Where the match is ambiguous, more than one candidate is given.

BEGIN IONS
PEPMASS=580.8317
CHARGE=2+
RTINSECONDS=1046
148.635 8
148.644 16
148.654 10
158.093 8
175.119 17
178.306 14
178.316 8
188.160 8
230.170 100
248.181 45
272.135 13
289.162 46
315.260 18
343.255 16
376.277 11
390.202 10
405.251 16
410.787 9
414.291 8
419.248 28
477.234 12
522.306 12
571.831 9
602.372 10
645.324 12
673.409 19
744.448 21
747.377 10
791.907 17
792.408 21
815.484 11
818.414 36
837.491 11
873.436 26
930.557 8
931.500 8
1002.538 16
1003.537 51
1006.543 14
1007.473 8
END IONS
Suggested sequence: [TMT6plex]-IATSAAANGR
Probability: 0.99
Mods: a TMT 6/10/11-plex tag on the N-terminus
Formula: C45[13C]4H86N15[15N]O16
Calculated monoisotopic mass: 1159.6512 Da
Precursor error: -2.0 ppm
Bonds covered: 7 of 9
Neutral mass: 1159.649 Da
Peak assignments: 230.170 whole tag, 818.414 y9, 744.448 b6, 673.409 b5, 315.260 a1, 175.119 y1, 343.255 b1, 815.484 b7, 602.372 b4, 747.377 y8, 571.831 prec-H2O++, 158.093 y1-NH3, 414.291 b2

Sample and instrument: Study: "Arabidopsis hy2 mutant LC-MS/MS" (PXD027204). Organism of origin: Arabidopsis thaliana. Recorded for this sample: strain: Col-4; material: seedlings; genotype: wild type; medium: half-strength Murashige and Skoog, 1% sucrose, agar; fraction: 5. Protease used: trypsin. Instrument: Orbitrap Fusion Lumos (fragmentation by HCD).